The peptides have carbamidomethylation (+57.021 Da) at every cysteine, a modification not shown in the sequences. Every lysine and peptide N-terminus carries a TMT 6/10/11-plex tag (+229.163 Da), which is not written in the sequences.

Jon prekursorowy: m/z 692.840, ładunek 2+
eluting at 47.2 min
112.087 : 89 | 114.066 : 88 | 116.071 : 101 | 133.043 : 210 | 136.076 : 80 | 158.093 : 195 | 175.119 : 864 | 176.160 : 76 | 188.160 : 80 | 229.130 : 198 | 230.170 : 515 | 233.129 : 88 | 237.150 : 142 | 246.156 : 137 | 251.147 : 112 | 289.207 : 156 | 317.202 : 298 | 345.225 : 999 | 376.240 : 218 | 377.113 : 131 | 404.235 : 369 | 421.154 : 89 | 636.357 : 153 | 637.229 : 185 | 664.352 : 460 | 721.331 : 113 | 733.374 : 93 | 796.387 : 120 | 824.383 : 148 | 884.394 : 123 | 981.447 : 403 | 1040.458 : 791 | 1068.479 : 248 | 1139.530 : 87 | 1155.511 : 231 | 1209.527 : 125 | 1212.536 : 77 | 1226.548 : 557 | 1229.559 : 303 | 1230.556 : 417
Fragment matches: 175.119: y1 +R, 246.156: y2 +A, 345.225: y3 +V, 721.331: y6 +CTD, 884.394: y7 +Y, 981.447: y8 +P, 1068.479: y9 +S, 317.202: b1 +S, 404.235: b2 +S, 664.352: b4 +PY, 824.383: b5 +C, 1040.458: b7 +TD, 1139.530: b8 +V, 158.093: y1-NH3, 229.130: y2-NH3, 289.207: a1, 376.240: a2, 636.357: a4, 796.387: a5, 377.113: int(CTD), 421.154: int(PYC), 637.229: int(PYCTD), 112.087: R-NH3 immonium, 133.043: C(cam) immonium, 136.076: Y immonium, 230.170: tag ion
First choice: SSPYCTDVAR, probability 99%
Elemental formula: C55[13C]4H94N15[15N]O20S | Monoisotopic mass: 1383.6656 Da | Cleavages seen: 8 of 9 | Organism: Drosophila melanogaster

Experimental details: The sample derives from Drosophila melanogaster. Recorded for this sample: extract: iPOND streptavidin pull-down of EdU-labelled nascent chromatin; multiplexed conditions: EdU pulse and thymidine chase replicates. Digestion was done with trypsin. Peptide fragmentation: HCD.